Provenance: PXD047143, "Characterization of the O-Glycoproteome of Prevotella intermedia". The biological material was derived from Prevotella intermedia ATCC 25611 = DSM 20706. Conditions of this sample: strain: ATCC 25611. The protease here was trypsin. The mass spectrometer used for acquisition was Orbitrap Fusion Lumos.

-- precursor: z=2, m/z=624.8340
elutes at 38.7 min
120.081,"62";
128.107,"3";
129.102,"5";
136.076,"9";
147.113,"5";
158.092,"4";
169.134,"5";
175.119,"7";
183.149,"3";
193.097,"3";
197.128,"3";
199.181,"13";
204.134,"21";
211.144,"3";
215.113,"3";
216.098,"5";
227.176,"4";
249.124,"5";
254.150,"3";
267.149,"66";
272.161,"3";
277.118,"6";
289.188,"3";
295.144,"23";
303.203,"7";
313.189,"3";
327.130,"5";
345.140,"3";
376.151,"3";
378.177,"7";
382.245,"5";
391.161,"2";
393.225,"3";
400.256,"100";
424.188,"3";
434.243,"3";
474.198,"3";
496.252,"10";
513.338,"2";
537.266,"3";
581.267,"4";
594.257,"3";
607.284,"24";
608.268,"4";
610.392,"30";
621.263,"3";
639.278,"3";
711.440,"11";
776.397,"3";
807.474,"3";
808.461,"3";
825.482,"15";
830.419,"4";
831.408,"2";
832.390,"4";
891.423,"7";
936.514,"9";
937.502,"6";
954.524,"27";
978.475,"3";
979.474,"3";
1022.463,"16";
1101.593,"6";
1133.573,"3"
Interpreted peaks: y1 +K = 147.11, y2 +G = 204.13, y3 +V = 303.20, y4 +P = 400.26, y5 +I = 513.34, y6 +P = 610.39, y7 +T = 711.44, y8 +N = 825.48, y9 +E = 954.52, y10 +F = 1101.59, b2 +FF = 295.14, b3 +E = 424.19, b5 +NT = 639.28, y1-H2O = 129.10, y4-H2O = 382.25, y8-H2O = 807.47, y8-NH3 = 808.46, y9-H2O = 936.51, y9-NH3 = 937.50, b5-H2O = 621.26, b7-H2O = 831.41, b7-NH3 = 832.39, a2 = 267.15, int. PV-CO = 169.13, int. PI-CO = 183.15, int. PV = 197.13, int. PI = 211.14, int. NT = 216.10, int. FE-CO = 249.12, int. PVG = 254.15, int. FE = 277.12, int. ENT-H2O = 327.13, int. ENT = 345.14, int. FEN = 391.16, imm. F = 120.08
Candidate: FFENTPIPVGK
How sure: firm
Alternative assignments: n/a
Modified residues: none | Theoretical neutral mass: 1247.6550 Da | Share of listed intensity explained: 75%